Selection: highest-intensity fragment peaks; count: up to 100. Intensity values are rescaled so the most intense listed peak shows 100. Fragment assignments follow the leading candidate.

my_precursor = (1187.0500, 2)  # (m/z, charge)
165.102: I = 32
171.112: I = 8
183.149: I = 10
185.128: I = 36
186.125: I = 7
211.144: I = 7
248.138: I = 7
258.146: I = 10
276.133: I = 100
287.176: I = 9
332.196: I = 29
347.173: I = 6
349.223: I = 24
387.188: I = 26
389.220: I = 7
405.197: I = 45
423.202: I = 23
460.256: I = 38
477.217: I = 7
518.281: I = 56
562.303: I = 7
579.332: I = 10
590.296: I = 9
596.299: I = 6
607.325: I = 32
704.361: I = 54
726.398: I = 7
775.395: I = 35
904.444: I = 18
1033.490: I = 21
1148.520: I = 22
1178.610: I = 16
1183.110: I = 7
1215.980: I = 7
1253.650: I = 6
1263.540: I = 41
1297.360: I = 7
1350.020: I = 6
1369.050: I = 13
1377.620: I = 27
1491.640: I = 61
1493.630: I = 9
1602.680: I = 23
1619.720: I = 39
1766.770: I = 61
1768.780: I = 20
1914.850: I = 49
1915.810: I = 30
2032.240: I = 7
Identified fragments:
- 405.20: y3+ +EEK
- 518.28: y4+ +I
- 704.36: y5+ +W
- 775.40: y6+ +A
- 904.44: y7+ +E
- 1033.49: y8+ +E
- 1148.52: y9+ +D
- 1263.54: y10+ +D
- 1491.64: y12+ +DL
- 1619.72: y13+ +Q
- 1766.77: y14+ +F
- 185.13: b2+ +AL
- 332.20: b3+ +F
- 460.26: b4+ +Q
- 607.33: b5+ +F
- 258.15: y2-H2O+
- 387.19: y3-H2O+
- 1602.68: y13-NH3+
- 590.30: b5-NH3+
- 579.33: a5+
- 248.14: FQ-CO internal
- 276.13: FQ internal
- 389.22: LFQ internal
- 423.20: FQF internal
First choice: ALFQFFQDLDDEEAWIEEK
Confidence: confident
Other possibilities: none found
Modifications: none
Calculated mass: 2372.0849 Da
Precursor error: +0.2 ppm
Explained intensity: 71%
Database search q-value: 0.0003
Protein: Spectrin alpha chain, erythrocytic 1 (Spta1, P08032)
Residues: 1712-1730
Organism: Mus musculus
Termini: one end was not made by the enzyme

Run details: The biological source of the sample is Mus musculus. Recorded for this sample: material: brain. Enzyme used for proteolysis: trypsin. Instrument: Q Exactive.